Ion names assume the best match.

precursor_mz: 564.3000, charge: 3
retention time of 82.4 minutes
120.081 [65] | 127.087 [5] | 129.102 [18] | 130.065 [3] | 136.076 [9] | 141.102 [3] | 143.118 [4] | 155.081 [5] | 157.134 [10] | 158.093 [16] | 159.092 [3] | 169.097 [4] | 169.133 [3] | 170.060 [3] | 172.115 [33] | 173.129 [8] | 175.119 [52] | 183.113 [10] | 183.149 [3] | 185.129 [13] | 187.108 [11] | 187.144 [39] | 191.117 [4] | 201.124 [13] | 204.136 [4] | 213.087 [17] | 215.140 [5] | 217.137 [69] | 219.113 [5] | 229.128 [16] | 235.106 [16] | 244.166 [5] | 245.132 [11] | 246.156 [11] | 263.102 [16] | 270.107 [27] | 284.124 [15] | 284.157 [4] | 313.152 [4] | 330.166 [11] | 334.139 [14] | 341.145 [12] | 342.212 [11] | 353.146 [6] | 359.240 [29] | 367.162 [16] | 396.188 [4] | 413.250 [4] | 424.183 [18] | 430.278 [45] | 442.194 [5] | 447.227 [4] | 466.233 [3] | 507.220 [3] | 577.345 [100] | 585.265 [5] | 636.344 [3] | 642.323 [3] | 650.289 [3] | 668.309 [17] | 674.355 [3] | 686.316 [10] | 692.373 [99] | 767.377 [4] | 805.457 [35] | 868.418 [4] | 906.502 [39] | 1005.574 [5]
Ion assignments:
y1 175.119
y2 246.156
y3 359.240
y4 430.278
y5 577.345
y6 692.373
y7 805.457
y8 906.502
y9 1005.574
b2 245.132
b6 585.265
b7 686.316
y1-NH3 158.093
y2-NH3 229.128
y3-NH3 342.212
y4-NH3 413.250
b7-H2O 668.309
b8-H2O 767.377
b9-H2O 868.418
a2 217.137
int. GP-CO 127.087
int. GP 155.081
int. AL-CO 157.134
int. TV-CO 173.129
int. TV-H2O 183.113
int. AL 185.129
int. TL-CO 187.144
int. FA-CO 191.117
int. TV 201.124
int. PD 213.087
int. TL 215.140
int. FA 219.113
int. DF-CO 235.106
int. DF 263.102
int. GPD 270.107
int. PDA 284.124
int. TLD 330.166
int. DFA 334.139
int. GPDA 341.145
int. LDFA 447.227
F immonium 120.081
ID: MIGPDATVTLDFALAR
How sure: 99%
Lower-ranked matches: -
Modifications: none; Chemical formula: C75H123N19O23S; Error: +1.3 ppm; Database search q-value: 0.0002; Protein: Adenylosuccinate lyase (SAMN04488557_1209, A0A1I7N3M6)

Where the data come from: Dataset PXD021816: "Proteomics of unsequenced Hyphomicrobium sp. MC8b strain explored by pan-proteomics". In terms of species, the sample is from Hyphomicrobium sp. MC8b. Conditions of this sample: strain: MC8b; material: cells; medium: mineral minimal medium; time: exponential phase; genome: PRJEB40967. Proteins were subjected to digestion with trypsin. The spectra were recorded on Q Exactive HF.